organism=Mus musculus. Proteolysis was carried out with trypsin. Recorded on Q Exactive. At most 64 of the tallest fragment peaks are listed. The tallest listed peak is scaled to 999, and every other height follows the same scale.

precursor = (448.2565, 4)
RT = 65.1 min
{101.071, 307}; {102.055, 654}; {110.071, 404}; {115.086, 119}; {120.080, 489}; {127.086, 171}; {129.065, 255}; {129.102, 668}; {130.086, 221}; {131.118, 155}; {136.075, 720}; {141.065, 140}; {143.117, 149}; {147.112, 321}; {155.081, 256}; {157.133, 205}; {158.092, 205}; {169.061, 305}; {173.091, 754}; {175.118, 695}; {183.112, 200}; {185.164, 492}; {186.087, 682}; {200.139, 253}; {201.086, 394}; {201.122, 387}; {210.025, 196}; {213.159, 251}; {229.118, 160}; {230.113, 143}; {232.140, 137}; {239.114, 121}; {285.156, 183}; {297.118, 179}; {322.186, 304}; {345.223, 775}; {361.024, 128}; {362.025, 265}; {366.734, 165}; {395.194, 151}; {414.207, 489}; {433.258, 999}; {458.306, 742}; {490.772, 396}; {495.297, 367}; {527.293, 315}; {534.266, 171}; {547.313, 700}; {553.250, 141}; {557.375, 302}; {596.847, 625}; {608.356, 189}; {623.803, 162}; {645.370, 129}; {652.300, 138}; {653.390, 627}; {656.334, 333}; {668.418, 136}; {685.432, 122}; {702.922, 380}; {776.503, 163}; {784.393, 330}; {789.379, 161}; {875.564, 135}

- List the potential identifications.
  AEGQVLVLDGRGHLLGR
Confidence: secure
Alternatives: none in contention

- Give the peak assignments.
  433.258 → y8++
345.223 → y3+
173.091 → a2+
458.306 → y4+
547.313 → y10++
175.118 → y1+
102.055 → immonium E
653.390 → y12++
596.847 → y11++
110.071 → immonium H
490.772 → y9++
201.086 → b2+
702.922 → y13++
101.071 → immonium Q
158.092 → y1-NH3+
285.156 → internal GQV
230.113 → a3+
232.140 → y2+

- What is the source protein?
  Large ribosomal subunit protein uL13 (Rpl13a, P19253), residues 2 to 18.

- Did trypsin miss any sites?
  The chain stayed uncut after R11, which makes 1.